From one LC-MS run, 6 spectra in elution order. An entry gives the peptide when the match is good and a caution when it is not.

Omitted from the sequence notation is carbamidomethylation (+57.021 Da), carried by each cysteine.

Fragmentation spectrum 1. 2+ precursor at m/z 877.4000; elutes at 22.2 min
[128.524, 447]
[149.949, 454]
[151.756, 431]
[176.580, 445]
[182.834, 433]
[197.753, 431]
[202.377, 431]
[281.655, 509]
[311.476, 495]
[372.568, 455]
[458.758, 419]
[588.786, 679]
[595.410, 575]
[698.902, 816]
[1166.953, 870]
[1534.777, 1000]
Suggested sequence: no reliable match

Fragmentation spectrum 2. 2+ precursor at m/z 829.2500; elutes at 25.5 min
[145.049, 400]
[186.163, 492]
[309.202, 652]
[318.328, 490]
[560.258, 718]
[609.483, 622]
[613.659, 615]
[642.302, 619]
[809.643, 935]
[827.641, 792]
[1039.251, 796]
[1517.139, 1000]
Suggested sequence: no confident match

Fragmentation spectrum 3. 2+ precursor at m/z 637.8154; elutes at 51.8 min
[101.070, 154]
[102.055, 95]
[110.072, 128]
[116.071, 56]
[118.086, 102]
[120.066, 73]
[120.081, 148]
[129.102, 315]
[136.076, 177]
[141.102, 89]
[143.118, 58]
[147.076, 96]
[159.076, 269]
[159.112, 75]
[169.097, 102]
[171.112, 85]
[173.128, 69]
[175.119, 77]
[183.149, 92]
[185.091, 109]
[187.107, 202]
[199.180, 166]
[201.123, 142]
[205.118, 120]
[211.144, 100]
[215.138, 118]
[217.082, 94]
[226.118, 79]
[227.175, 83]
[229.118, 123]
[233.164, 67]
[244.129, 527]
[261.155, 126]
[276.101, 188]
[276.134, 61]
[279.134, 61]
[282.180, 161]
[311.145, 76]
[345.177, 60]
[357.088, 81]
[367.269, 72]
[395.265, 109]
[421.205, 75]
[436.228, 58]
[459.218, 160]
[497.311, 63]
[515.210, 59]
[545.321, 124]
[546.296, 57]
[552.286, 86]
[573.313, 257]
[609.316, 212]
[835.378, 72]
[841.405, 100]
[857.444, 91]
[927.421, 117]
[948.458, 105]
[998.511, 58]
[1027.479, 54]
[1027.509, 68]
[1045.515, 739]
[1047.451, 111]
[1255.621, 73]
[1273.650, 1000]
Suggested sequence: SAAPLDRETESV, 0.95
Elemental formula: C52H87N15O22
Mass error: +1.0 ppm
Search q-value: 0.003
Protein match: Cadherin-17 (Cdh17, Q9R100)
Residues: 620-631
Labelled peaks: imm E at 102.055; y1 at 118.086; b2 at 159.076; y2-H2O at 187.107; y2 at 205.118; y7 at 835.378; y8 at 948.458; y9-H2O at 1027.509; y9 at 1045.515

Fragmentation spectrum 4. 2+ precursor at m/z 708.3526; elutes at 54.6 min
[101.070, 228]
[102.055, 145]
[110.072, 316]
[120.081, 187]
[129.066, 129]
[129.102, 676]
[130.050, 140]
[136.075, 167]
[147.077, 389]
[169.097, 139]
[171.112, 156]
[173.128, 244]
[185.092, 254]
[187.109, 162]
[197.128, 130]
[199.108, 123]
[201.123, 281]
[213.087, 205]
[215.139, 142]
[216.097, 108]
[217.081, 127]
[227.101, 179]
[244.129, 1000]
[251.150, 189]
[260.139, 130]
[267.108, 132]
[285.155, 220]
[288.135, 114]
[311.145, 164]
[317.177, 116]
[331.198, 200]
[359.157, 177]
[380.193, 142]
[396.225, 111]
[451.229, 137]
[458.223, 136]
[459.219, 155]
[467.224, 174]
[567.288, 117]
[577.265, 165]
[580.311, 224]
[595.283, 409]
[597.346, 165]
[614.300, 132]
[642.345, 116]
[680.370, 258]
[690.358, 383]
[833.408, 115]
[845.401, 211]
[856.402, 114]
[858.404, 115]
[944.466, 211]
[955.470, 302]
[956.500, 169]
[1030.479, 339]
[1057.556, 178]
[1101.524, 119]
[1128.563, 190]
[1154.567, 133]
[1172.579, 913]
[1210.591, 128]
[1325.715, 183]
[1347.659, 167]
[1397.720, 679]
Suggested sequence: ESIRETEVIDPQ, 0.95
Elemental formula: C59H98N16O24
Mass error: -2.4 ppm
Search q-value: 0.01
Protein match: Syndecan-4 (Sdc4, O35988)
Residues: 24-35
Labelled peaks: imm Q at 101.070; a1 at 102.055; y1-H2O at 129.066; y1-NH3 at 130.050; y1 at 147.077; b2 at 217.081; y2-NH3 at 227.101; y2 at 244.129; y3 at 359.157; b7 at 845.401; b8 at 944.466; b9 at 1057.556; b10-H2O at 1154.567; b10 at 1172.579

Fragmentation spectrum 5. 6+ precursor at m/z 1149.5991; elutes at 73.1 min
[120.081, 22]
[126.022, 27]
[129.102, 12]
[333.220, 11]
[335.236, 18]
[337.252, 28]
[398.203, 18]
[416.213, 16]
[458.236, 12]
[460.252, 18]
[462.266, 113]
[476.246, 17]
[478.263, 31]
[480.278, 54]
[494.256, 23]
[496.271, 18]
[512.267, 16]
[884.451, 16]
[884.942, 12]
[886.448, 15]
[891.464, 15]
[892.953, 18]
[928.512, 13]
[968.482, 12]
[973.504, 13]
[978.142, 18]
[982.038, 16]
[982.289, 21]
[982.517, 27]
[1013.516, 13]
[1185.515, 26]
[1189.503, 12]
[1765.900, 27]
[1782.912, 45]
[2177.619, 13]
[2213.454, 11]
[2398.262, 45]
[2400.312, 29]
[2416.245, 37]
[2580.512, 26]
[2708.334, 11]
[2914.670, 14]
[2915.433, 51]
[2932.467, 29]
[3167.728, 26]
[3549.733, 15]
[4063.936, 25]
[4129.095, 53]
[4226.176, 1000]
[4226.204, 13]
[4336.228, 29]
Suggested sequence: unassigned

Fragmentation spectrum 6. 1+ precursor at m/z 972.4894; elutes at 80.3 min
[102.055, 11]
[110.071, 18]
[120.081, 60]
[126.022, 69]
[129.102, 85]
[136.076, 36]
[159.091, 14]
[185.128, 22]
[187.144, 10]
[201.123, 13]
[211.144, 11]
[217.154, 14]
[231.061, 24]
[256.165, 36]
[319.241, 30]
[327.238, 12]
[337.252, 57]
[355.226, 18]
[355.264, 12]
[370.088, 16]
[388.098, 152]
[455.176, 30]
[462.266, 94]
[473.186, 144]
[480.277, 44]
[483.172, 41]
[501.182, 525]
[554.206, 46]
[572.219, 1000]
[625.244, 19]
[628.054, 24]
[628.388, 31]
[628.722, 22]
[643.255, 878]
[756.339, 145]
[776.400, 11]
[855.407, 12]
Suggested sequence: [Acetyl]-DDDIAALVV, 0.98
Elemental formula: C42H69N9O17
Mass error: +1.0 ppm
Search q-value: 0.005
Protein match: Actin, cytoplasmic 1 (Actb, P60710)
Residues: 2-10
Labelled peaks: int IA at 185.128; y2 at 217.154; int DD at 231.061; int IAA at 256.165; b3 at 388.098; a4 at 473.186; b4-H2O at 483.172; b4 at 501.182; b5-H2O at 554.206; b5 at 572.219; b6-H2O at 625.244; b6 at 643.255; b7 at 756.339; b8 at 855.407

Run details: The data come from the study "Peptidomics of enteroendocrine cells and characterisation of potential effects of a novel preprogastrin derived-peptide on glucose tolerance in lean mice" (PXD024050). Species sampled: Mus musculus. No protease was used to prepare these peptides. Note that the instrument was Q Exactive.